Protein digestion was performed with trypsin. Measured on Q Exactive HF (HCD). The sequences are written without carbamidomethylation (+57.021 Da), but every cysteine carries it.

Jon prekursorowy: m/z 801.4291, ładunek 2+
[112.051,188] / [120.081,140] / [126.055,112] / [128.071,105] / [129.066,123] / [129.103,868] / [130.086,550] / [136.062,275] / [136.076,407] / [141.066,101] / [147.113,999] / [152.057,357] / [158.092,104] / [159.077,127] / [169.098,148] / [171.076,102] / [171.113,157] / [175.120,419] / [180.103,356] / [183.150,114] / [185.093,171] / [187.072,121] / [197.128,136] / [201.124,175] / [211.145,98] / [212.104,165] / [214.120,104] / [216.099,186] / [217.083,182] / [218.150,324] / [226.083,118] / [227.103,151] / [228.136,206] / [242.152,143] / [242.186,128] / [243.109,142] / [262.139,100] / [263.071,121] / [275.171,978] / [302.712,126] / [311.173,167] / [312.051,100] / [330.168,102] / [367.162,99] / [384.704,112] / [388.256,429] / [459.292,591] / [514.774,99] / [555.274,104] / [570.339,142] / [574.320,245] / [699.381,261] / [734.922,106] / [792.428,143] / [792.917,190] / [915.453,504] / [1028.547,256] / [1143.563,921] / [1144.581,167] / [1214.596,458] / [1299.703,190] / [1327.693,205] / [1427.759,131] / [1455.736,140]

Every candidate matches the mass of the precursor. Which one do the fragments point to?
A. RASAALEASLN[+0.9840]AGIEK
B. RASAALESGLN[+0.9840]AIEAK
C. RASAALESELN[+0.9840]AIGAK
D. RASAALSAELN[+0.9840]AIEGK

C; RASAALESELN[+0.9840]AIGAK. b and y ions that find a matching peak: 4 for A, 5 for B, 15 for C and 3 for D.

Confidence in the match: very strong, 99%
Peak labels:
y1	147.113
y3	275.171
b11	1143.563
y1-H2O	129.103
y5	459.292
y1-NH3	130.086
b9	915.453
b12	1214.596
y4	388.256
y2	218.150
b7	699.381
b10	1028.547
y6	574.320
b13	1327.693
precursor-NH3 2+	792.917
internal-ES	217.083
y2-NH3	201.124
internal-IG	171.113
internal-AIG	242.152
precursor-H2O 2+	792.428
b6	570.339
b15	1455.736
y15-H2O	1427.759
internal-AS	159.077
internal-GA	129.066
internal-N[+0.9840]A	187.072
b8-H2O 2+	384.704
internal-LES	330.168
internal-AS-H2O	141.066
b10 2+	514.774